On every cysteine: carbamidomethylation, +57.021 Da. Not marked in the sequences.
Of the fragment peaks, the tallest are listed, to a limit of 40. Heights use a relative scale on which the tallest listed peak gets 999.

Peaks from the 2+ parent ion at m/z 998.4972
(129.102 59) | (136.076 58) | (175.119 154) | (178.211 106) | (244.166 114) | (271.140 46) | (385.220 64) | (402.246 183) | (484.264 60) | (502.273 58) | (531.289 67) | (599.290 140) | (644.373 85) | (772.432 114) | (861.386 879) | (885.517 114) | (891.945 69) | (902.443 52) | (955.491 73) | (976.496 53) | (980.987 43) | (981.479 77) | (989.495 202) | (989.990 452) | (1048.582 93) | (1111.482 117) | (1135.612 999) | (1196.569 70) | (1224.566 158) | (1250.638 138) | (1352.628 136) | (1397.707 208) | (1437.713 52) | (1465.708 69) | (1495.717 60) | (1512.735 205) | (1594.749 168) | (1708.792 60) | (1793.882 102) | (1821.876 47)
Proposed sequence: VNNRDFN[+0.9840]SYIQLENLR (99%)
Modified residues: deamidation on N7
Chemical formula: C86H134N26O29
Precursor error: -0.6 ppm
Cleavages seen: 13 of 15
Measured neutral mass: 1994.980 Da
Peak assignments:
1135.612	y9
861.386	b7
989.990	prec-NH3 2+
1397.707	y11
1512.735	y12
989.495	prec-H2O 2+
402.246	y3
1594.749	b13
1224.566	b10
175.119	y1
599.290	b5
1250.638	y10
1352.628	b11
1111.482	b9
772.432	y6
885.517	y7
1793.882	a15
1048.582	y8
644.373	y5
1196.569	a10
891.945	y14 2+
1465.708	b12
531.289	y4
385.220	y3-NH3
1495.717	y12-NH3
1708.792	b14
484.264	b4
136.076	Y immonium
902.443	b15-H2O 2+
1437.713	a12
1821.876	b15

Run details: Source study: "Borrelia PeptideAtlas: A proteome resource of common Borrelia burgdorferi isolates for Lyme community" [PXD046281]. Organism(s): Borreliella burgdorferi. Recorded for this sample: run type: fraction series; strain: B31-5A4; extract: total proteome, high pH reversed-phase fractionation; fraction: fraction 4.